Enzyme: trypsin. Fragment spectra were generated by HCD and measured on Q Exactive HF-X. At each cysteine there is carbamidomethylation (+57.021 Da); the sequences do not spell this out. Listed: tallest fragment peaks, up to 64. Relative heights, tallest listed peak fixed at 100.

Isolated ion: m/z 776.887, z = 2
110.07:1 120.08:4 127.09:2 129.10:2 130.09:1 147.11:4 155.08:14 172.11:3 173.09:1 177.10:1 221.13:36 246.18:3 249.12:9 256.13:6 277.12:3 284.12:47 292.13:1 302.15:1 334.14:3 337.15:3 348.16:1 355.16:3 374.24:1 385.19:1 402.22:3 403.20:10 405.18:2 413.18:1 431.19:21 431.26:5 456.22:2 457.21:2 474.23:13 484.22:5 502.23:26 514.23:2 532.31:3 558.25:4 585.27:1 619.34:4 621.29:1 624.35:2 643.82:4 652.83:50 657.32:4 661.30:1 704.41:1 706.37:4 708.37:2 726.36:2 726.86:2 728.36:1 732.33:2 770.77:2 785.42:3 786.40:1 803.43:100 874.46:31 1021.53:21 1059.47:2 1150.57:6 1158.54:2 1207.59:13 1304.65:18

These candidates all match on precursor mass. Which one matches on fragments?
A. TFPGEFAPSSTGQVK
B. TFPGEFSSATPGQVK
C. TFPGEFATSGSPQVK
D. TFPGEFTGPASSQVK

Choice A (TFPGEFAPSSTGQVK). For the b and y ions, the match counts are 18 for A, 13 for B, 14 for C and 13 for D.

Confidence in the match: near certain, 99%
Interpreted peaks:
imm. F	120.08
internal PG-CO	127.09
y1-H2O	129.10
y1-NH3	130.09
y1	147.11
internal PG	155.08
a2	221.13
y2	246.18
b2	249.12
internal APS	256.13
internal EF	277.12
internal PGE	284.12
internal FPG	302.15
internal GEF	334.14
internal EFA	348.16
y3	374.24
b4-H2O	385.19
y8^2+	402.22
b4	403.20
internal GEFA	405.18
internal FPGE	431.19
y4	431.26
internal PGEFA	502.23
b5-H2O	514.23
y5	532.31
internal PSSTGQ	558.25
y6	619.34
y13-H2O^2+	643.82
y13^2+	652.83
b6-H2O	661.30
y7	706.37
y14^2+	726.36
y14^2+ isotope	726.86
b7-H2O	732.33
y8-H2O	785.42
y8-NH3	786.40
y8	803.43
y9	874.46
y10	1021.53
y11	1150.57
y12	1207.59
y13	1304.65